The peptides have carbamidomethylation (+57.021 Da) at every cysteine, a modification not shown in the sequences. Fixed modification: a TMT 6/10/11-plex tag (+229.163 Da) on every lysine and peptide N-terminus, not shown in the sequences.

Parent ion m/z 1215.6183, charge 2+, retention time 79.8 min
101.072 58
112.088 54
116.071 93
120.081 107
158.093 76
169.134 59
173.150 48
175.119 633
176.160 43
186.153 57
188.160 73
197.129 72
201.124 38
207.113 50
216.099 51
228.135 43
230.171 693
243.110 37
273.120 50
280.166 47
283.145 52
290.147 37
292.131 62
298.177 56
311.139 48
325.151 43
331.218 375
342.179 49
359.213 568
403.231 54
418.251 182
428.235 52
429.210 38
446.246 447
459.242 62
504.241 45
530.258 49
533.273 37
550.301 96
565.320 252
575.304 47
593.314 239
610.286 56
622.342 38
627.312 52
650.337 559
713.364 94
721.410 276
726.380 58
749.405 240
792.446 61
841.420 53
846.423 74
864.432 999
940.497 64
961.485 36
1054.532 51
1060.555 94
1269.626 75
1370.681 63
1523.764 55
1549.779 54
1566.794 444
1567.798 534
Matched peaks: 175.12: y1+ | 290.15: y2+ | 403.23: y3+ | 550.30: y4+ | 713.36: y5+ | 841.42: y6+ | 940.50: y7+ | 1054.53: y8+ | 1269.63: y10+ | 1370.68: y11+ | 1566.79: y13+ | 359.21: b1+ | 446.25: b2+ | 593.31: b3+ | 650.34: b4+ | 749.41: b5+ | 864.43: b6+ | 961.49: b7+ | 1060.56: b8+ | 158.09: y1-NH3+ | 273.12: y2-NH3+ | 533.27: y4-NH3+ | 1549.78: y13-NH3+ | 428.24: b2-H2O+ | 575.30: b3-H2O+ | 846.42: b6-H2O+ | 331.22: a1+ | 418.25: a2+ | 565.32: a3+ | 622.34: a4+ | 721.41: a5+ | 169.13: int PV-CO | 197.13: int PV | 201.12: int VT | 216.10: int SQ | 228.14: int VQ | 243.11: int QN | 280.17: int PVT-H2O | 283.15: int YF-CO | 292.13: int QY | 298.18: int PVT | 311.14: int YF | 342.18: int QNV | 429.21: int SQNV | 627.31: int PVTSQN | 101.07: imm Q | 112.09: imm R-NH3 | 120.08: imm F | 230.17: cleaved tag | 1567.80: y13+ isotope
ID: ESFGVDPVTSQNVQYFLDR
Confidence: 99%
Mods: only the fixed ones | Formula: C106[13C]4H165N26[15N]O35 | Precursor mass error: +6.4 ppm | Intensity explained: 91% | Backbone bonds with an ion: 17 of 18 | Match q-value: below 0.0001 | Protein match: [Pyruvate dehydrogenase (acetyl-transferring)] kinase isozyme 1, mitochondrial (Pdk1, Q8BFP9) | Species: Mus musculus | Residues whose order the peaks leave open: S10-Q11

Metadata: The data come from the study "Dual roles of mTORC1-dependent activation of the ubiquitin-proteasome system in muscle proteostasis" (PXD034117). organism=Mus musculus. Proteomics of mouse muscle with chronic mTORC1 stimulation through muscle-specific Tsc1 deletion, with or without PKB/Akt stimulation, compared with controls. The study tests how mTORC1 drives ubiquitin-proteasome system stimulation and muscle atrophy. Recorded for this sample: material: skeletal muscle. Proteins were cut into peptides with trypsin. MS/MS acquired on Q Exactive HF.